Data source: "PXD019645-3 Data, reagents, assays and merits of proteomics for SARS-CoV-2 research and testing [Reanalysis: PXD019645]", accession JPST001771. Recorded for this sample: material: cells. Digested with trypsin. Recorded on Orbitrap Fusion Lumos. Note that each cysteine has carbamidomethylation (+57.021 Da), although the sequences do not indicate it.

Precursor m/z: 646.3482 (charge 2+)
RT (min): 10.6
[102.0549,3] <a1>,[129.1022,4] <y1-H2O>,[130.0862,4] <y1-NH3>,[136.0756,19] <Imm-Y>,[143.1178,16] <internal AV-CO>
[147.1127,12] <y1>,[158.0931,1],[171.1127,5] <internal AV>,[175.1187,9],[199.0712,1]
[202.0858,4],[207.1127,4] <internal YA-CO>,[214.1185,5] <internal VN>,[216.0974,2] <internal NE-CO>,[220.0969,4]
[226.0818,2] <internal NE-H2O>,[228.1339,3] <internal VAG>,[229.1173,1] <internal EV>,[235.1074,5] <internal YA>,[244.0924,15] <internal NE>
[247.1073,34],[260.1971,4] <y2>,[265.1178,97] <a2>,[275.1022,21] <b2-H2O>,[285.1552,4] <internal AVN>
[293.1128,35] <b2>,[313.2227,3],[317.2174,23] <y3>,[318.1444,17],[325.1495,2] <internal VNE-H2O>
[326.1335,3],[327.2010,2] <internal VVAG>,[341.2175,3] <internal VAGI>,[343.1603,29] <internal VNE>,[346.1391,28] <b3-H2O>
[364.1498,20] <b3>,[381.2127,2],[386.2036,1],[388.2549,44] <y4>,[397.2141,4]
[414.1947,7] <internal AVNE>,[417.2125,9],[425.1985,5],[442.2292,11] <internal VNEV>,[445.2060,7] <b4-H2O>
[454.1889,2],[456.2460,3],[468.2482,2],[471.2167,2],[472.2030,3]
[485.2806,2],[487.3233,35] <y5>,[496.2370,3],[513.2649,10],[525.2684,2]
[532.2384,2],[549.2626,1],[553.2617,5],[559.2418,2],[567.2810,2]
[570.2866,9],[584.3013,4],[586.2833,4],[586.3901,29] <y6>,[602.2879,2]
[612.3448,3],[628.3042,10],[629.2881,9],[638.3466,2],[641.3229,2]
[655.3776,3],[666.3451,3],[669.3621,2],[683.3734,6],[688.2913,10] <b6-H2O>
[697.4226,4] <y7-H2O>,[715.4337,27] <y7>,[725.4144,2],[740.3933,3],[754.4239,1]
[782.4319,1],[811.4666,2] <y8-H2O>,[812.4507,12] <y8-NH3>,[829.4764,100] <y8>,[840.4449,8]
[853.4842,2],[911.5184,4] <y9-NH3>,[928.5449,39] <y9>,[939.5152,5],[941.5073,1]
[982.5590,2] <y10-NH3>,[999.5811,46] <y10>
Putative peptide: EYAVNEVVAGIK
Assignment confidence: near certain
Chemical formula: C58H94N14O19
Precursor mass error: -0.1 ppm
Bonds covered: 10 of 11
Neutral mass: 1290.682 Da
Order taken from the database: E1-Y2